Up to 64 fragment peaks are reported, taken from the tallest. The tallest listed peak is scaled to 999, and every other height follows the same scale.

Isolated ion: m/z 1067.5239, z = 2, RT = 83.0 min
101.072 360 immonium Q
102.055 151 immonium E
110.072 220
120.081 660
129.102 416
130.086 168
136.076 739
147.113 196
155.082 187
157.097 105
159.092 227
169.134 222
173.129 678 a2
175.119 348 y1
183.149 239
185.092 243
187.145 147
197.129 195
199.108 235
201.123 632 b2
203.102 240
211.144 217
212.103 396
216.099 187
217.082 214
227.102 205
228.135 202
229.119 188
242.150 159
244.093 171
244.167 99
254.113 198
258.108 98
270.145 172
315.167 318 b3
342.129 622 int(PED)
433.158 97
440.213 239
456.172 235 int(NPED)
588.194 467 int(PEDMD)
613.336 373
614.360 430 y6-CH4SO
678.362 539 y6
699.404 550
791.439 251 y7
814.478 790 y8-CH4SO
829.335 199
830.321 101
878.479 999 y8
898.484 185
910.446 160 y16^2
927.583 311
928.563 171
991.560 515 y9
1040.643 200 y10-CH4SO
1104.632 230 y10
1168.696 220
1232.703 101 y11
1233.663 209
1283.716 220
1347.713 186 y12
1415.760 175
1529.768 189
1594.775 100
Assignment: SLNPEDMDQLISISGM[Oxidation]VIR, probability 90%
Formula: C89H152N24O32S2
Precursor error: -5.3 ppm
Protein: DNA replication licensing factor MCM4 (dpa, Q26454)
Protein's organism: Drosophila melanogaster
Observed mass: 2133.033 Da
Residues whose order the peaks leave open: S1-L2, P4-M7, S14-I18

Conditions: Sample origin: Drosophila melanogaster. The proteins underwent trypsin digestion. These are HCD spectra acquired on Q Exactive.